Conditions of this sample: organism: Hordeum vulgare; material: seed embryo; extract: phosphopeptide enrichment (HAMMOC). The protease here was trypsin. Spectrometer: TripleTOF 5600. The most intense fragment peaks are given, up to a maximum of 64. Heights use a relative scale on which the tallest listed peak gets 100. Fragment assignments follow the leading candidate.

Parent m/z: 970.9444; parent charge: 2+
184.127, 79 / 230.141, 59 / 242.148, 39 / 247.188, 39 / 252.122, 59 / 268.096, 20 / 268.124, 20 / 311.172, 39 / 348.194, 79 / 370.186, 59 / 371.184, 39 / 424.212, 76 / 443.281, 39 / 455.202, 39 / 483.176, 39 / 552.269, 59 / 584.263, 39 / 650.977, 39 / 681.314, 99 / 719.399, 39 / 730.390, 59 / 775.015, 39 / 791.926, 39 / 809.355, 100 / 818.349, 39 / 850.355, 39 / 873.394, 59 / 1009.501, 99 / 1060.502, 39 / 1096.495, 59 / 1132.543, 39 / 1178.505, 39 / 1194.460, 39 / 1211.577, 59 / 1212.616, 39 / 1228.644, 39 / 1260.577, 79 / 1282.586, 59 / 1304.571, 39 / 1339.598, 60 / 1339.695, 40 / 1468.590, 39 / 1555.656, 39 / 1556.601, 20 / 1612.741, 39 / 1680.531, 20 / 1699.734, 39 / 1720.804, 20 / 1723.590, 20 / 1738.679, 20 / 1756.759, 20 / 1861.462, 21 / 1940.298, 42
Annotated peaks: y5 681.31 | y8 1009.50 | b14 1260.58 | y3 424.21 | y12 1339.60 | y4 552.27 | y10 1211.58 | y11 1282.59 | b3 242.15 | b4-H2O 311.17 | b7-H2O 584.26 | y16 1699.73 | y17 1756.76
Proposed peptides:
- AIGSGSEGADSSLQEQYNK (99%)
Modifications: none
Monoisotopic mass: 1939.8759 Da
Error: -0.9 ppm
Explained intensity: 31%
Bonds covered: 9 of 18
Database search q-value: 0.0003
Neutral mass: 1939.874 Da